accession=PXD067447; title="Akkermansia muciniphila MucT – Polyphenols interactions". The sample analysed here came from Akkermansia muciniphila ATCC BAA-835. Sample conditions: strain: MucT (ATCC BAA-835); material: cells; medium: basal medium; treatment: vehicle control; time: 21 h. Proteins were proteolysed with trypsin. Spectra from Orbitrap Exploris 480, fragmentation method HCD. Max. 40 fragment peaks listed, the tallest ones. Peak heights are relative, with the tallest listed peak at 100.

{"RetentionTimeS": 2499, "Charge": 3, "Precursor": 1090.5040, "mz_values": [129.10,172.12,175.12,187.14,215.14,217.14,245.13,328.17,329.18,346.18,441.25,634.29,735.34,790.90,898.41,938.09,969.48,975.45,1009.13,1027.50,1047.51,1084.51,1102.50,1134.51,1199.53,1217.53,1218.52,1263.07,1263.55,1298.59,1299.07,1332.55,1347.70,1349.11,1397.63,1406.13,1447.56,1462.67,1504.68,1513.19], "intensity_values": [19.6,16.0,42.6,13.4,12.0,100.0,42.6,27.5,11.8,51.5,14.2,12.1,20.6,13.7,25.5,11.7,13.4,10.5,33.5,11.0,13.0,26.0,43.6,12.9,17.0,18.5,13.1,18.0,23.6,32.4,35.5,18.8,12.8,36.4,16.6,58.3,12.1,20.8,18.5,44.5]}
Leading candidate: MITLNTAQEMRKYLEDDDGFYTGWTDR (almost certain)
PTMs: none; Theoretical neutral mass: 3268.4805 Da; Mass error: +3.0 ppm; Bond coverage: 16 of 26; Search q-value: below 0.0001; Protein match: N-acylglucosamine 2-epimerase (Amuc_1947, B2UNP4); Protein's organism: Akkermansia muciniphila; Order taken from the database: M1-I2, Q8-E9, M10-Y13, L14-E15, G19-F20, G23-D26
Assigned peaks: a2 = 217.14, y23++ = 1406.13, b3 = 346.18, y25++ = 1513.19, y9 = 1102.50, y1 = 175.12, b2 = 245.13, y22++ = 1349.11, y25+++ = 1009.13, y21++ = 1298.59, b3-H2O = 328.17, b18++ = 1084.51, y7 = 898.41, y24++ = 1462.67, y6 = 735.34, y11 = 1332.55, y25-NH3++ = 1504.68, y10 = 1217.53, y20++ = 1263.07, y10-H2O = 1199.53, y23-NH3++ = 1397.63, b4-H2O = 441.25, b13++ = 790.90, b16++ = 969.48, int. IT-CO = 187.14, y18++ = 1134.51, y12 = 1447.56, y5 = 634.29, int. IT = 215.14, int. TLN = 329.18, y24+++ = 975.45